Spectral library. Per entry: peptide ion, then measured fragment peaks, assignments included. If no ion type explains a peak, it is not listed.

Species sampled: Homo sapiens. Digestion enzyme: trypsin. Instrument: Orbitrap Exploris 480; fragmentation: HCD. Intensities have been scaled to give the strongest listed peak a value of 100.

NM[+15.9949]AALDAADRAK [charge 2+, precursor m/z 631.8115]
129.102 92 y1-H2O+
130.086 31 y1-NH3+
147.113 32 y1+
198.087 22 b2-CH4SO+
245.059 12 b2-NH3+
262.085 100 b2+
269.125 21 b3-CH4SO+
333.121 46 b3+
374.250 22 y3+
387.134 13 b4-NH3+
404.158 26 b4+
550.247 29 b11-NH3++
560.307 13 y5+
599.807 19 precursor-CH4SO++
746.376 71 y7+
859.461 86 y8+
930.491 62 y9+
1001.537 78 y10+
1099.496 11 b11-NH3+
Confidence in the match: very strong

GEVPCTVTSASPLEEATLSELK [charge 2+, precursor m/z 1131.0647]
129.103 13 y1-H2O+
147.113 8 y1+
159.077 8 a2+
173.075 6 PC-CO internal
173.129 5 TV-CO internal
187.072 31 b2+
201.069 21 PC internal
201.123 7 TV internal
258.145 4 a3+
260.197 11 y2+
268.131 6 b3-H2O+
284.106 31 PCT-H2O internal
286.141 18 b3+
302.117 47 PCT internal
340.187 6 PLE internal
389.240 3 y3+
401.186 33 VPCT internal
469.229 5 PLEE internal
476.272 22 y4+
502.234 18 PCTVT internal
540.266 7 PLEEA internal
559.255 7 a6+
569.239 10 b6-H2O+
587.250 24 b6+
589.358 12 y5+
641.314 7 PLEEAT internal
658.320 8 a7+
668.310 13 b7-H2O+
686.319 17 b7+
690.406 17 y6+
761.441 17 y7+
787.369 5 b8+
874.402 4 b9+
890.486 16 y8+
979.498 9 y19-H2O++
988.504 13 y19++
1019.528 13 y9+
1211.645 6 y11-H2O+
1229.664 100 y11+
1299.682 5 y12-NH3+
1316.694 79 y12+
1387.733 40 y13+
1474.765 56 y14+
1557.798 9 y15-H2O+
1575.811 97 y15+
1674.881 19 y16+
1775.948 7 y17+
1975.992 15 y19+
Confidence in the match: very strong